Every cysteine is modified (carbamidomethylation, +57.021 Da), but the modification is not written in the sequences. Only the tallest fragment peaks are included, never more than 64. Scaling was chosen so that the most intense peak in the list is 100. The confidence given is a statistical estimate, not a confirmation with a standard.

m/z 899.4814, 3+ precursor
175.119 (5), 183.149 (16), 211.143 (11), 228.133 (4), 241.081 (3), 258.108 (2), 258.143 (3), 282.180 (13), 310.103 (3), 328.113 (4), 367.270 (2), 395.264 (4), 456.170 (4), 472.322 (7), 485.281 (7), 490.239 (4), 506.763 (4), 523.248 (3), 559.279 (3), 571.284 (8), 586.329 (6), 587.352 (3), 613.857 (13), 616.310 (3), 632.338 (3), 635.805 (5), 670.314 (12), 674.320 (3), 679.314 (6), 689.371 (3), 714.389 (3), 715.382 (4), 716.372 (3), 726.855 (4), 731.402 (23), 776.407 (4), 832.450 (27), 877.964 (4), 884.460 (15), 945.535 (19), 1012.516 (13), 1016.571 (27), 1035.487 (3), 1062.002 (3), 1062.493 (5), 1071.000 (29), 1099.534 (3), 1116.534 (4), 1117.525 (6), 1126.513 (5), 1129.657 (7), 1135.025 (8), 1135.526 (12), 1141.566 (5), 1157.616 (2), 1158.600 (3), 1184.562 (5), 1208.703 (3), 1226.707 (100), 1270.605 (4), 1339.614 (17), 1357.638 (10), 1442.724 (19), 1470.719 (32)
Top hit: GFERPSPIQEESIPIALTGSDILAR, probability 0.99
Formula: C119H194N32O39
Precursor mass error: +1.6 ppm
Intensity explained: 74%
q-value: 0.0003
Measured neutral mass: 2695.422 Da
Order not shown by the fragments: G1-R4, P5-S6, P7-I8, G19-S20, I22-A24
Fragment annotation: y12+ (1226.707) | b13+ (1470.719) | y10+ (1016.571) | y8+ (832.450) | y7+ (731.402) | a13+ (1442.724) | y9+ (945.535) | b12-H2O+ (1339.614) | int PI-CO (183.149) | b8+ (884.460) | int PIA (282.180) | b9+ (1012.516) | y12++ (613.857) | b12-H2O++ (670.314) | int PI (211.143) | b12+ (1357.638) | b10++ (571.284) | y4+ (472.322) | y11+ (1129.657) | b12++ (679.314) | y1+ (175.119) | b11++ (635.805) | b10+ (1141.566) | b9++ (506.763) | int IPIA (395.264) | b11+ (1270.605) | b4+ (490.239) | b13-H2O++ (726.855) | y12-H2O+ (1208.703) | b6+ (674.320) | y5+ (587.352) | int QE (258.108)

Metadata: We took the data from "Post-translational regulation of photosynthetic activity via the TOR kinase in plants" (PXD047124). Sampled organism(s): Nicotiana benthamiana. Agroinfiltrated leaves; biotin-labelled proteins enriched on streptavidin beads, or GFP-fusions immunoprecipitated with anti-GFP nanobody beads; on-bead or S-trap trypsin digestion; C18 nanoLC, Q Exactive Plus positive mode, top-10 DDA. Protease for the digest: trypsin. Ions fragmented via HCD.